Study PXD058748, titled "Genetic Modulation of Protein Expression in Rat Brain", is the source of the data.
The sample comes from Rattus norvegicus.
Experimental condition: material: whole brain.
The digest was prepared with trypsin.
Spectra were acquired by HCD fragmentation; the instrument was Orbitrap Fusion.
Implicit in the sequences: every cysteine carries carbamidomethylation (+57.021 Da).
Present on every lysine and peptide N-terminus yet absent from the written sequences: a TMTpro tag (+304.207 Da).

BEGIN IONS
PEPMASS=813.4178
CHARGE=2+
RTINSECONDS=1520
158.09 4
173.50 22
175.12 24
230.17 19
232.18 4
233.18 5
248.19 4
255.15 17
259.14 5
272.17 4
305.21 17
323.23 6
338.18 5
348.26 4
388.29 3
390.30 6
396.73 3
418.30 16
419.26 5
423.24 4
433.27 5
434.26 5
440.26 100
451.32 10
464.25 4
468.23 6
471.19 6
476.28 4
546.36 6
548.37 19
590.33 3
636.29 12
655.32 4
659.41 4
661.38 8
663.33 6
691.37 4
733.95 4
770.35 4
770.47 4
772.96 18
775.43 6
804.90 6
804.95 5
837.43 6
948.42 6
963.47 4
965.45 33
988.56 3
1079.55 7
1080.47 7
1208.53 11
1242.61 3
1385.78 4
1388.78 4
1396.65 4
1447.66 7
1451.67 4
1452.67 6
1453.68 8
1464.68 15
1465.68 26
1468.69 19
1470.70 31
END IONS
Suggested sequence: LQDNCTNSITR (99%)
PTMs: only the fixed ones
Calculated mass: 1624.8164 Da
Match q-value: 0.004
Measured neutral mass: 1624.821 Da
Marked peaks: {"175.12": "y1", "476.28": "y4", "590.33": "y5", "691.37": "y6", "965.45": "y8", "1080.47": "y9", "1208.53": "y10", "418.30": "b1", "546.36": "b2", "661.38": "b3", "775.43": "b4", "158.09": "y1-NH3", "259.14": "y2-NH3", "948.42": "y8-NH3", "390.30": "a1", "804.90": "parent-NH3 2+", "305.21": "tag ion"}